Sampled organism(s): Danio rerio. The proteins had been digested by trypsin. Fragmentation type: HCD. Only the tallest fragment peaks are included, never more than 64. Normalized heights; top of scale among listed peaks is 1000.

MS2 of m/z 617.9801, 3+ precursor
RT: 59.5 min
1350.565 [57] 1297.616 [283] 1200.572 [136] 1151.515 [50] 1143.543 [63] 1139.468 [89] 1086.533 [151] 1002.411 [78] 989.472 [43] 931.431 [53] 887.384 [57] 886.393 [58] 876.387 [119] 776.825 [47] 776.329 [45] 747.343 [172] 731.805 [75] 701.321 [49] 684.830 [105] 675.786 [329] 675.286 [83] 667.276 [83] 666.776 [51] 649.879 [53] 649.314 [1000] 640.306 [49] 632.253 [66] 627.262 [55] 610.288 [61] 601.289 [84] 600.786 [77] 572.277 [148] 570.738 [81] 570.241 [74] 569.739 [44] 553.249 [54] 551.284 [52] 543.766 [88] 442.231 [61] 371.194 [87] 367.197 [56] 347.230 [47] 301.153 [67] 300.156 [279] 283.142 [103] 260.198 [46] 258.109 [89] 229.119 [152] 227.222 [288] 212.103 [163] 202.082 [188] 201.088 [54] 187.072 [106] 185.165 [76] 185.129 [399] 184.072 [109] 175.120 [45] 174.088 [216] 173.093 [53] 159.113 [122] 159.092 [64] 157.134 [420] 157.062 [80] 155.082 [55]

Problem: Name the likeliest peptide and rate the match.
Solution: LALDAAPGGPLEHNEGYK (confident)

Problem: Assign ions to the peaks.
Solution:
* 367.197 = y3+ +GYK
* 610.288 = y5+ +NE
* 747.343 = y6+ +H
* 876.387 = y7+ +E
* 989.472 = y8+ +L
* 1086.533 = y9+ +P
* 543.766 = y9++
* 1143.543 = y10+ +G
* 572.277 = y10++
* 1200.572 = y11+ +G
* 600.786 = y11++
* 1297.616 = y12+ +P
* 649.314 = y12++
* 684.830 = y13++ +A
* 185.129 = b2+ +LA
* 640.306 = y12-H2O++
* 157.134 = a2+
* 155.082 = int PG
* 187.072 = int DA
* 212.103 = int PGG
* 229.119 = int LD
* 258.109 = int DAA
* 283.142 = int APGG
* 300.156 = int ALD
* 371.194 = int ALDA
* 551.284 = int PGGPLE
* 601.289 = y11++ isotope